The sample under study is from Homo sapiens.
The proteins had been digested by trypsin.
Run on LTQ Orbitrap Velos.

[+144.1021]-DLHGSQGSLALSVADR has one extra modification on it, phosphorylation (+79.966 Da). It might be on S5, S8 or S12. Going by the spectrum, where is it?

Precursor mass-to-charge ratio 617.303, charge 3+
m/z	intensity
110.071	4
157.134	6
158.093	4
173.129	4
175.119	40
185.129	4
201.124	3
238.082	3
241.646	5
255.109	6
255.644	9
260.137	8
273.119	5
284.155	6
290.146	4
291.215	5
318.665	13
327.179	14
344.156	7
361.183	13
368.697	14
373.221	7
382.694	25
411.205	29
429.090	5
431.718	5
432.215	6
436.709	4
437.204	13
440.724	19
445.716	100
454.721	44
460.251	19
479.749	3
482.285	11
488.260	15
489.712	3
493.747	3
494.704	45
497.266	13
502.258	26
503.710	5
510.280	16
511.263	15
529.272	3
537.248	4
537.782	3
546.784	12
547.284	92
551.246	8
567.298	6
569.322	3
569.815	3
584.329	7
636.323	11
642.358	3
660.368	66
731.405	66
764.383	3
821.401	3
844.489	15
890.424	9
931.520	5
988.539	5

Evidence: y9 at 931.520 and y10 at 988.539. Fits S5. Does not fit S8. The fragment evidence, y6 at 660.368, y7 at 731.405 and y8 at 844.489, agrees with S5 but not with S12. S5 is the modified position, so the peptide reads [+144.1021]-DLHGS[+79.9663]QGSLALSVADR.

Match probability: 0.99
Annotation:
| m/z | ion |
|---|---|
| 110.071 | H immonium |
| 157.134 | internal LA-CO |
| 158.093 | y1-NH3 |
| 173.129 | internal SL-CO |
| 175.119 | y1 |
| 185.129 | internal LA |
| 201.124 | internal SL |
| 255.644 | b3^2+ |
| 260.137 | b1 |
| 273.119 | y2-NH3 |
| 284.155 | b4^2+ |
| 290.146 | y2 |
| 318.665 | b5-H3PO4^2+ |
| 344.156 | y3-NH3 |
| 361.183 | y3 |
| 373.221 | b2 |
| 382.694 | b6-H3PO4^2+ |
| 411.205 | b7-H3PO4^2+ |
| 454.721 | b8-H3PO4^2+ |
| 460.251 | y4 |
| 482.285 | a3 |
| 494.704 | b8-H2O^2+ |
| 503.710 | b8^2+ |
| 510.280 | b3 |
| 511.263 | b9-H3PO4^2+ |
| 529.272 | y5-H2O |
| 546.784 | b10-H3PO4^2+ |
| 547.284 | y5 |
| 551.246 | b9-H2O^2+ |
| 567.298 | b4 |
| 636.323 | b5-H3PO4 |
| 642.358 | y6-H2O |
| 660.368 | y6 |
| 731.405 | y7 |
| 764.383 | b6-H3PO4 |
| 821.401 | b7-H3PO4 |
| 844.489 | y8 |
| 931.520 | y9 |
| 988.539 | y10 |